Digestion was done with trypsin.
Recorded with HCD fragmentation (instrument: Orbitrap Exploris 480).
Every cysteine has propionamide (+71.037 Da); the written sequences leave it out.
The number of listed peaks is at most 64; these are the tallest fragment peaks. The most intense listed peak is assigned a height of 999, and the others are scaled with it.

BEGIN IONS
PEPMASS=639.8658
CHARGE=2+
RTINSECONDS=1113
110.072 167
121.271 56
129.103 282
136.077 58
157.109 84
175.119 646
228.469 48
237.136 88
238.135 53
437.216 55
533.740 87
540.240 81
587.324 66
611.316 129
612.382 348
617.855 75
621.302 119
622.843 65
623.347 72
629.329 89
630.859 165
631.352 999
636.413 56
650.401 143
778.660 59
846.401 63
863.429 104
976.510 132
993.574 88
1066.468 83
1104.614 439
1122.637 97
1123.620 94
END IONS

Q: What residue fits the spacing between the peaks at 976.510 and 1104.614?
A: Between the peaks lies a gap of 128.104, matching lysine (K), for which the residue mass is 128.095.

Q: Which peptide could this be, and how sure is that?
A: RETLEAYIKR - 99%

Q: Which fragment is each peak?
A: 175.12 (y1), 650.40 (y5), 993.57 (y8), 1122.64 (y9), 629.33 (b5), 863.43 (b7), 976.51 (b8), 1104.61 (b9), 157.11 (y1-H2O), 611.32 (b5-H2O), 846.40 (b7-NH3), 630.86 (p-H2O++), 631.35 (p-NH3++), 136.08 (Y immonium)

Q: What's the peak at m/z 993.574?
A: The ion y8 gives the peak at m/z 993.574; it corresponds to the last 8 residues (TLEAYIKR), charge 1+.

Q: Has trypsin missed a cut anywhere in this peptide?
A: The sequence shows 2: after R1 and K9.

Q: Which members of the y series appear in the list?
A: y1, y5, y8 and y9.